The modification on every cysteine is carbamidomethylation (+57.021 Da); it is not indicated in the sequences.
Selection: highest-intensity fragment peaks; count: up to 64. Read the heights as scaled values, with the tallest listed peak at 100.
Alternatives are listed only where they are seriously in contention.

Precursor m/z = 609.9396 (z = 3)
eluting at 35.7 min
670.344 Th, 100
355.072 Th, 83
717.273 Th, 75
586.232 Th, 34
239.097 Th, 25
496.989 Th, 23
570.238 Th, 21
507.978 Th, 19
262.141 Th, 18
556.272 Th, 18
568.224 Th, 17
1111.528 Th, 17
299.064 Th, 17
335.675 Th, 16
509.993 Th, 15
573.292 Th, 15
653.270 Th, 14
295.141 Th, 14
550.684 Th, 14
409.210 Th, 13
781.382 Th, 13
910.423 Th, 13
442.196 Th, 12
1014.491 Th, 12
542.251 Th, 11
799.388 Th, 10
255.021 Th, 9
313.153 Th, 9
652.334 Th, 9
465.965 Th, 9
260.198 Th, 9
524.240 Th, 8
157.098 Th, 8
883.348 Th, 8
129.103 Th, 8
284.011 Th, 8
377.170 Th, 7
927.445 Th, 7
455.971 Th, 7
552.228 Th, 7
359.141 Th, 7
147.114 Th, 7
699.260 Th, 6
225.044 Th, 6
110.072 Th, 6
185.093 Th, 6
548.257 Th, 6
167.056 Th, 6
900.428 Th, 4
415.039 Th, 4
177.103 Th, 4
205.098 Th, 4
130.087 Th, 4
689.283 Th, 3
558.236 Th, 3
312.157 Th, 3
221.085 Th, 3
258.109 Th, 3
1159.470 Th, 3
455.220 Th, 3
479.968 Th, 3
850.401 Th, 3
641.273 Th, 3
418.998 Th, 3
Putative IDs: {"HMDSVM[Oxidation]PSQEPPVDDK": "tentative", "HM[Oxidation]DSVMPSQEPPVDDK": "tentative"}
Localization is not certain.
Organism: Homo sapiens
Measured neutral mass: 1826.797 Da
Fragment annotation, taking the likeliest candidate: 670.344 [y6]; 717.273 [b6]; 570.238 [b5]; 262.141 [y2]; 556.272 [y10^2]; 1111.528 [y10]; 335.675 [y6^2]; 573.292 [y5]; 295.141 [internal-PSQ-18]; 409.210 [internal-PPVD]; 781.382 [y7-18]; 910.423 [y8-17]; 442.196 [internal-PSQE]; 799.388 [y7]; 313.153 [internal-PSQ]; 652.334 [y6-18]; 524.240 [internal-PPVDD]; 157.098 [internal-PS-28]; 883.348 [b8-18]; 129.103 [y1-18]; 377.170 [y3]; 927.445 [y8]; 552.228 [b5-18]; 359.141 [b6^2]; 147.114 [y1]; 699.260 [b6-18]; 110.072 [imm H]; 185.093 [internal-PS]; 130.087 [y1-17]; 689.283 [a6]; 312.157 [internal-PVD]; 258.109 [internal-QE]; 455.220 [y8-18^2]

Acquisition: Species of origin: Homo sapiens. Proteins were subjected to digestion with trypsin. Fragmentation type: HCD.